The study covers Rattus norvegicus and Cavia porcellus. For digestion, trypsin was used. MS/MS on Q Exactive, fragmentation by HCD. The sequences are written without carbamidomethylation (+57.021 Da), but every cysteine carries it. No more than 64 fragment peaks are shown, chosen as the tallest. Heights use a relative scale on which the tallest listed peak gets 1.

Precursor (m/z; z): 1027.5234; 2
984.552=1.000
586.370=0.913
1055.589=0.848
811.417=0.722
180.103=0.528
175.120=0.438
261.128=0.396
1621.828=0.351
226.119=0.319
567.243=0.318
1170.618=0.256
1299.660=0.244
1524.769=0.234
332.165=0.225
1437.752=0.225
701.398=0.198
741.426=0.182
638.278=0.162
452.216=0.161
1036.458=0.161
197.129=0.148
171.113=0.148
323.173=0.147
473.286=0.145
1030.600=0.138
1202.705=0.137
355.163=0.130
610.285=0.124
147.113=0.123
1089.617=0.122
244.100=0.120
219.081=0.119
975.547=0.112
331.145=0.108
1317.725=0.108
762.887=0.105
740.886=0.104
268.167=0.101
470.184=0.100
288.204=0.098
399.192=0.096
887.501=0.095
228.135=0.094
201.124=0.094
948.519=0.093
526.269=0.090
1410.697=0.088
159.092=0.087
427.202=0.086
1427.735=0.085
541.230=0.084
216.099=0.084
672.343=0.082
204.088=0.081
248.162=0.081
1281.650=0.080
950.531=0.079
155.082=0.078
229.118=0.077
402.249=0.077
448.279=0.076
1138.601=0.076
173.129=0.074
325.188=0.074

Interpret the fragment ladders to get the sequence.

Precursor m/z 1027.5234, charge 2+, neutral mass 2053.032 Da.

The y-ion series, read from the C-terminus, with a start of 19.018 (water plus a proton):
y1 175.120: +156.102 = R
y2 288.204: +113.084 = L/I
y3 402.249: +114.045 = N
y4 473.286: +71.037 = A
y5 586.370: +113.084 = L/I
y6 701.398: +115.028 = D
y8 887.501: +186.103 = a mass that would fit S + V
y9 984.552: +97.051 = P
y10 1055.589: +71.037 = A
y11 1170.618: +115.029 = D
y12 1299.660: +129.042 = E
y14 1524.769: +225.109 = a mass that would fit P + Q
y15 1621.828: +97.059 = P
Gap between the last y ion and the whole peptide (MH+): 432.21 = an unread stretch

b-ion series, N-terminus onward, starting at 1.007 (a proton):
b2 261.128: +260.121 = a mass that would fit L/I + M(+15.99), or P + Y
b3 332.165: +71.037 = A

The complement of y 1621.828 lies 101.05 from b 332.165: T

Sequence with mass gaps: [260.121]ATP[225.109]EDAP[186.103]DLANLR. L stands for leucine or isoleucine, which have the same mass.

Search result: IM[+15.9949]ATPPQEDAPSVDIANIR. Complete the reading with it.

The gap of 260.121 is IM[+15.9949], calculated 260.119.
The gap of 225.109 is PQ, calculated 225.111.
The gap of 186.103 is SV, calculated 186.100.
Its calculated mass is 2053.015 Da, and the precursor gives 2053.032.

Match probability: 99%
Annotated peaks: y1 175.120; b2-CH4SO 197.129; DI-CO internal 201.124; M[+15.9949]A internal 219.081; PQ internal 226.119; NI internal 228.135; DI internal 229.118; b2 261.128; b3-CH4SO 268.167; y2 288.204; PPQ internal 323.173; b3 332.165; PQE internal 355.163; PSVD internal 399.192; y3 402.249; PPQE internal 452.216; y4 473.286; PQEDA internal 541.230; PPQED internal 567.243; y5 586.370; PPQEDA internal 638.278; y6 701.398; y14(2+) 762.887; y15(2+) 811.417; y8 887.501; y9 984.552; y10 1055.589; y11 1170.618; y12-H2O 1281.650; y12 1299.660; y13-NH3 1410.697; y14 1524.769; y15 1621.828